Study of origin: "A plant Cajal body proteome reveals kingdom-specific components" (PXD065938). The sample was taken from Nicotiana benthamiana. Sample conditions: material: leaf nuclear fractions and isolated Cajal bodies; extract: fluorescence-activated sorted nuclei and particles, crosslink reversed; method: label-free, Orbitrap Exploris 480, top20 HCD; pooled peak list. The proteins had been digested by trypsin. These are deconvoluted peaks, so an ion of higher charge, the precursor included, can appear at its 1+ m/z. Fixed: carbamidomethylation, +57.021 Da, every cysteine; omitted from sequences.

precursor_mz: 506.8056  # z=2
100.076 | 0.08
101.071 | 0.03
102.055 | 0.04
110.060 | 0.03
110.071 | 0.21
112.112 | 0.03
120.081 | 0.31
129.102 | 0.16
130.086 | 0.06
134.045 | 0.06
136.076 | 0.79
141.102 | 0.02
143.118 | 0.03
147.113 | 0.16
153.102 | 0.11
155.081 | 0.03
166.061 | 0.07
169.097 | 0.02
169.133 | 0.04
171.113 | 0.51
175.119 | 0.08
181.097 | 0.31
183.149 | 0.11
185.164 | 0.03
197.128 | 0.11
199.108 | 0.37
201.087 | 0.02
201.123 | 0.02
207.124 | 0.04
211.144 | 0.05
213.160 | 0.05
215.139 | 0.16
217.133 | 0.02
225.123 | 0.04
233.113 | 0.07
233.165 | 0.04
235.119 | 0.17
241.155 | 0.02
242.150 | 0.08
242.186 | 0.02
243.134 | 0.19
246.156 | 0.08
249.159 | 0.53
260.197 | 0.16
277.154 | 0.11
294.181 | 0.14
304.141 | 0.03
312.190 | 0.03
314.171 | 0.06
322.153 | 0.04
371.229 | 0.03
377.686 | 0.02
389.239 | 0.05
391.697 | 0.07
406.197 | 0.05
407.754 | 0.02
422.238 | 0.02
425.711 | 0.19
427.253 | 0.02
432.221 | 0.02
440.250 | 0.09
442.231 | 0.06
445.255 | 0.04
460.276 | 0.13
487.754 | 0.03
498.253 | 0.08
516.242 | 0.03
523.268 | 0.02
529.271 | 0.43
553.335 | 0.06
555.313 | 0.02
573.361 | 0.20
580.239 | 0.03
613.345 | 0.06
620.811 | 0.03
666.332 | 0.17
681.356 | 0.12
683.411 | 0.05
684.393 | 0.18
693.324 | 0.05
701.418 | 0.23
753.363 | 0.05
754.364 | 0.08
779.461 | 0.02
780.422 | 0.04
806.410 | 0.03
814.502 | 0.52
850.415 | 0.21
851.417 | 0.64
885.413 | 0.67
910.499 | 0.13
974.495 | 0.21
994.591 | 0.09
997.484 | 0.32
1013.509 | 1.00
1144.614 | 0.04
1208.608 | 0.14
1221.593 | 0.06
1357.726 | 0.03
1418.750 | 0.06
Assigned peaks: 101.071 Imm-Q, 102.055 Imm-E, 129.102 y1-18, 130.086 y1-17, 147.113 y1, 171.113 a2, 181.097 b2-18, 199.108 b2, 242.186 y2-18, 260.197 y2, 294.181 b3-18, 312.190 b3, 314.171 int(LAE), 371.229 y3-18, 389.239 y3, 407.754 y7^2, 422.238 b4-18, 427.253 int(LAEI), 440.250 b4, 442.231 int(QLAE), 460.276 y4, 553.335 b5, 573.361 y5, 683.411 y6-18, 684.393 y6-17, 701.418 y6, 814.502 y7
Best hit: (+26)-ATLQLAEIK
Posterior probability: 0.75
Observed mass: 1011.597 Da